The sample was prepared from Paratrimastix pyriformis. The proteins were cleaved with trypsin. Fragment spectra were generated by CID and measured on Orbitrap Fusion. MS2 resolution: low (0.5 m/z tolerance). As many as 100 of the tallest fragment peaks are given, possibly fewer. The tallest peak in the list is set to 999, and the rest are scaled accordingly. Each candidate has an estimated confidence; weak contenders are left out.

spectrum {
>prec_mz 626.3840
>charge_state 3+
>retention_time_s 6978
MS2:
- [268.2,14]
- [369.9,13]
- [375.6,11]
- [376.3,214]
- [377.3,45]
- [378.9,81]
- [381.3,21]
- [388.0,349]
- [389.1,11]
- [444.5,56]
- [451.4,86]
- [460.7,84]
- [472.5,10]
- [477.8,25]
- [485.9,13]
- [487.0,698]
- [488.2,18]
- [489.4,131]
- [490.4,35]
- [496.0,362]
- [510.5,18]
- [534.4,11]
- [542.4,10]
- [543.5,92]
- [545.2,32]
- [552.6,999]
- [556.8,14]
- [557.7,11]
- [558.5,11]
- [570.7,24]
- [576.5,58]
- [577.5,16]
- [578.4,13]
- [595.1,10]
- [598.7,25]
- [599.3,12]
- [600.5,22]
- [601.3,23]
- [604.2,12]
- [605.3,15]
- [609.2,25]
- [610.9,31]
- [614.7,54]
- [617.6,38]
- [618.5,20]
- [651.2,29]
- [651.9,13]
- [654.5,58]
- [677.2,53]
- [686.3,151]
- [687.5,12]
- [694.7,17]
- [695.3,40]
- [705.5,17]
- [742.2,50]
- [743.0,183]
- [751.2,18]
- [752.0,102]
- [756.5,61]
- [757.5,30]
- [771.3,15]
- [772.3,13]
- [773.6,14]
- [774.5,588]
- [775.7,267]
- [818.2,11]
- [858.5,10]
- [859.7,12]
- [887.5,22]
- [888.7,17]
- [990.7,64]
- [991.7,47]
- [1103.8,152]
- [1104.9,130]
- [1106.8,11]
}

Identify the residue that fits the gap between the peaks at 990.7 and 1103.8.
Peak-to-peak difference 113.1; matches leucine or isoleucine (L/I), residue mass 113.1.

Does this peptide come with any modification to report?
Yes. What should be reported: a TMT 6/10/11-plex tag on the N-terminus and a TMT 6/10/11-plex tag on K14.

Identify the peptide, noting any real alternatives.
  (tmt)-VTSTSLTALPTSLK(tmt) (0.99)

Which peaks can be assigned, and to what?
- 376.3: y1
- 489.4: y2
- 576.5: y3
- 774.5: y5
- 388.0: y5^2+
- 887.5: y6
- 444.5: y6^2+
- 460.7: b7^2+
- 990.7: b8
- 496.0: b8^2+
- 1103.8: b9
- 552.6: b9^2+
- 756.5: y5-18
- 600.5: b4-18
- 451.4: b7-18^2+
- 487.0: b8-18^2+
- 543.5: b9-18^2+
- 377.3: y1 iso1
- 490.4: y2 iso1
- 577.5: y3 iso1
- 757.5: y5-18 iso1
- 775.7: y5 iso1
- 991.7: b8 iso1
- 1104.9: b9 iso1

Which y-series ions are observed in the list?
y1, y2, y3, y5 and y6.